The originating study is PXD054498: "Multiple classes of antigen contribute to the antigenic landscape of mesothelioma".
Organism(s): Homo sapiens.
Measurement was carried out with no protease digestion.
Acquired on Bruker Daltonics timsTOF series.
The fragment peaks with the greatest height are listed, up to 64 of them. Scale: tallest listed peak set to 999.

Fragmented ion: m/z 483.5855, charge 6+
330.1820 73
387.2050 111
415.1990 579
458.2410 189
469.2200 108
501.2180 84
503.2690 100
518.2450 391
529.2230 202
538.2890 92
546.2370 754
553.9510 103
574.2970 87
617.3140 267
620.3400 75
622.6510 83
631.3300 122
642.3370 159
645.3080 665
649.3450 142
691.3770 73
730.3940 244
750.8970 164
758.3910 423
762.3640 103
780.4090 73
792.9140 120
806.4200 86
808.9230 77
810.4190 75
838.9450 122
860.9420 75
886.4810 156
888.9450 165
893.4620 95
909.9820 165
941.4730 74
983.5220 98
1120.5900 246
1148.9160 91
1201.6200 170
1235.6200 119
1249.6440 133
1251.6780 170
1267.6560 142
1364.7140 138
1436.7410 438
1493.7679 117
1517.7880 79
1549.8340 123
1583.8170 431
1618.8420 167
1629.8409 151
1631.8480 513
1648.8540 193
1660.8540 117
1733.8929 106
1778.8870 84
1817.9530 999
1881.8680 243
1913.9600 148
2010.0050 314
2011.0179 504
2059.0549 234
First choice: SRNGMVLKPHFHKDWQRRVATWF
Reliability: probable, 90%
Modified residues: none
Chemical formula: C133H198N42O30S
Monoisotopic mass: 2895.4980 Da
Precursor mass error: -9.9 ppm
Stretches of unproven order: S1-G4, H12-D14, W15-F23
Fragment annotation:
330.1820,a3
387.2050,a4
415.1990,b4
458.2410,internal VATW
518.2450,a5
529.2230,b5-NH3
546.2370,b5
617.3140,a6
645.3080,b6
730.3940,a7
758.3910,b7
762.3640,internal PHFHKD
806.4200,y12-H2O²⁺
886.4810,b8
888.9450,y13²⁺
983.5220,b9
1120.5900,b10
1249.6440,y9
1267.6560,b11
1629.8409,y12
1913.9600,y14
2011.0179,y15